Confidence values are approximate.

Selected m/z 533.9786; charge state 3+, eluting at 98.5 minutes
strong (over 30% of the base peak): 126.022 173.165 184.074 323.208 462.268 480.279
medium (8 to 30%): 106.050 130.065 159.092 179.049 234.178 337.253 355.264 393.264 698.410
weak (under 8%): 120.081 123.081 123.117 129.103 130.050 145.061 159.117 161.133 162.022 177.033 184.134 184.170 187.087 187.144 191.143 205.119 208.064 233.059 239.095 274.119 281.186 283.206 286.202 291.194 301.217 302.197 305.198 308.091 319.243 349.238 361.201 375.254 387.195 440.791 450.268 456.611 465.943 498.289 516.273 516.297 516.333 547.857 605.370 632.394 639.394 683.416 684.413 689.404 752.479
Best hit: [Acetyl]-AGRKLALKTIDWVS, good, 90%
Mass error: -0.3 ppm
Explained intensity: 11%
Bonds covered: 7 of 13
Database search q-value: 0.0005
Protein's organism: Mus musculus
Measured neutral mass: 1598.914 Da
Residues whose order the peaks leave open: A1-A6, T9-I10
Marked peaks: 106.050 [y1], 159.092 [Imm-W], 205.119 [y2], 440.791 [b8(2+)], 547.857 [b10(2+)], 605.370 [b11(2+)], 639.394 [b6], 689.404 [b12-H2O(2+)], 698.410 [b12(2+)], 752.479 [b7]

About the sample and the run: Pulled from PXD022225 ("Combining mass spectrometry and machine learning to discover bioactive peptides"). The sample was prepared from Mus musculus. Sample details: material: liver; strain: C57BL/KS; genotype: Lepr db/+; health: lean control; time: age 15 weeks. Prep note: protease digestion skipped. The fragmentation method was HCD.